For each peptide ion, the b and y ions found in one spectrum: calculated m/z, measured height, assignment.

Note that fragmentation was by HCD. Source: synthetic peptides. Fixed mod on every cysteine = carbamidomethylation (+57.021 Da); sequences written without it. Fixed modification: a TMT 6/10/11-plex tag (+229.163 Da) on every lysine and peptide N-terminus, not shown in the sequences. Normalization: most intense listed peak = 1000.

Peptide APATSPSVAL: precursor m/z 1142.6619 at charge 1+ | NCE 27
mz = 301.207; relInt = 470; ann = b1 / mz = 398.260; relInt = 40; ann = b2 / mz = 469.297; relInt = 240; ann = b3 / mz = 486.292; relInt = 230; ann = y5 / mz = 570.345; relInt = 410; ann = b4 / mz = 573.324; relInt = 50; ann = y6 /
mz = 657.377; relInt = 1000; ann = b5 / mz = 674.372; relInt = 20; ann = y7 / mz = 841.462; relInt = 140; ann = b7 / mz = 842.462; relInt = 750; ann = y9 / mz = 940.530; relInt = 450; ann = b8 / mz = 1011.567; relInt = 350; ann = b9

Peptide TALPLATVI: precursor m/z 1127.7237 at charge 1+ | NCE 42
mz = 231.170; relInt = 10; ann = y2 / mz = 331.218; relInt = 570; ann = b1 / mz = 402.255; relInt = 1000; ann = b2 / mz = 515.339; relInt = 450; ann = b3 / mz = 612.392; relInt = 40; ann = b4 / mz = 725.476; relInt = 60; ann = b5 /
mz = 796.513; relInt = 20; ann = b6

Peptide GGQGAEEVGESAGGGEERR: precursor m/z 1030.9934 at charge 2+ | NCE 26
mz = 175.119; relInt = 1000; ann = y1 / mz = 287.192; relInt = 40; ann = b1 / mz = 331.220; relInt = 350; ann = y2 / mz = 344.213; relInt = 30; ann = b2 / mz = 460.263; relInt = 230; ann = y3 / mz = 472.272; relInt = 100; ann = b3 /
mz = 529.293; relInt = 40; ann = b4 / mz = 600.330; relInt = 80; ann = b5 / mz = 646.327; relInt = 30; ann = y5 / mz = 666.811; relInt = 40; ann = y13 2+ / mz = 729.373; relInt = 330; ann = b6 / mz = 760.370; relInt = 60; ann = y7 /
mz = 795.361; relInt = 60; ann = y16 2+ / mz = 831.407; relInt = 60; ann = y8 / mz = 858.415; relInt = 380; ann = b7 / mz = 887.901; relInt = 70; ann = y18 2+ / mz = 918.439; relInt = 270; ann = y9 / mz = 943.938; relInt = 610; ann = b18 2+ /
mz = 957.484; relInt = 180; ann = b8 / mz = 1014.505; relInt = 140; ann = b9 / mz = 1047.481; relInt = 50; ann = y10 / mz = 1104.503; relInt = 80; ann = y11 / mz = 1143.548; relInt = 390; ann = b10 / mz = 1203.571; relInt = 200; ann = y12 /
mz = 1230.580; relInt = 80; ann = b11 / mz = 1301.617; relInt = 50; ann = b12 / mz = 1332.614; relInt = 130; ann = y13 / mz = 1358.639; relInt = 40; ann = b13 / mz = 1415.660; relInt = 50; ann = b14 / mz = 1472.682; relInt = 30; ann = b15 /
mz = 1589.715; relInt = 50; ann = y16 / mz = 1601.724; relInt = 190; ann = b16 / mz = 1730.767; relInt = 200; ann = b17 / mz = 1886.868; relInt = 380; ann = b18

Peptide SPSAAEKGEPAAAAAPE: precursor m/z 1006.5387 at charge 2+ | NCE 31
mz = 245.113; relInt = 210; ann = y2 / mz = 316.150; relInt = 40; ann = y3 / mz = 317.202; relInt = 80; ann = b1 / mz = 572.324; relInt = 10; ann = b4 / mz = 593.845; relInt = 10; ann = b8 2+ / mz = 643.361; relInt = 20; ann = b5 /
mz = 658.367; relInt = 150; ann = b9 2+ / mz = 697.352; relInt = 20; ann = y8 / mz = 706.893; relInt = 20; ann = b10 2+ / mz = 742.411; relInt = 90; ann = b11 2+ / mz = 772.404; relInt = 20; ann = b6 / mz = 777.930; relInt = 200; ann = b12 2+ /
mz = 813.449; relInt = 300; ann = b13 2+ / mz = 848.967; relInt = 610; ann = b14 2+ / mz = 884.486; relInt = 1000; ann = b15 2+ / mz = 1240.673; relInt = 10; ann = y11 / mz = 1315.726; relInt = 70; ann = b9 / mz = 1483.816; relInt = 10; ann = b11 /
mz = 1554.853; relInt = 10; ann = b12 / mz = 1696.927; relInt = 20; ann = b14 / mz = 1767.964; relInt = 20; ann = b15